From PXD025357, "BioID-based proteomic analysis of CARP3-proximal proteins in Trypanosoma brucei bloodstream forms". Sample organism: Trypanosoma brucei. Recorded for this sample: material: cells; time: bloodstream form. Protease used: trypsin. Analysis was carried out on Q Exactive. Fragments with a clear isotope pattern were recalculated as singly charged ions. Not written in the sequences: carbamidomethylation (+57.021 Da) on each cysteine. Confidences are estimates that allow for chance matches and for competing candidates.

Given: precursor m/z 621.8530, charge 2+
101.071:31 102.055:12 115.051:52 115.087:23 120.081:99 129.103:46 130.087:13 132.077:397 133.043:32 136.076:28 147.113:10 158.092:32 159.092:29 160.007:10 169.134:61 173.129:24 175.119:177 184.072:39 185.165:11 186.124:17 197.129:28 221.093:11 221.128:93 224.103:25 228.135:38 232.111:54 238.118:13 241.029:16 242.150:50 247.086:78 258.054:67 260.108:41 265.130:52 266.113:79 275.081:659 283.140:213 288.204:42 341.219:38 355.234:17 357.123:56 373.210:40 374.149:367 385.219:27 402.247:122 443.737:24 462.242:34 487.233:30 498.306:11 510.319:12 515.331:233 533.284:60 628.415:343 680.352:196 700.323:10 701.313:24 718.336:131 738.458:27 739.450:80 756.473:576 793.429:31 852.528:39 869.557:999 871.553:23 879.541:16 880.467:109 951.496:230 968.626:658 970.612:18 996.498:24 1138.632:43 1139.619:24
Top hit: NCVLQILNLR [high]
Calculated monoisotopic mass: 1241.6914 Da
Error: +0.0 ppm
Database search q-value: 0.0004
Taxon: Trypanosoma brucei
Precursor neutral mass: 1241.691 Da
Fragment assignments:
* 869.557 = y7
* 275.081 = b2
* 968.626 = y8
* 756.473 = y6
* 374.149 = b3
* 628.415 = y5
* 515.331 = y4
* 175.119 = y1
* 402.247 = y3
* 739.450 = y6-NH3
* 247.086 = a2
* 258.054 = b2-NH3
* 357.123 = b3-NH3
* 232.111 = internal-CV-CO
* 242.150 = internal-LQ
* 288.204 = y2
* 260.108 = internal-CV
* 852.528 = y7-NH3
* 341.219 = internal-VLQ
* 228.135 = internal-LN
* 133.043 = immonium C(cam)
* 158.092 = y1-NH3
* 101.071 = immonium Q
* 487.233 = b4
* 385.219 = y3-NH3
* 355.234 = internal-LQI
* 498.306 = y4-NH3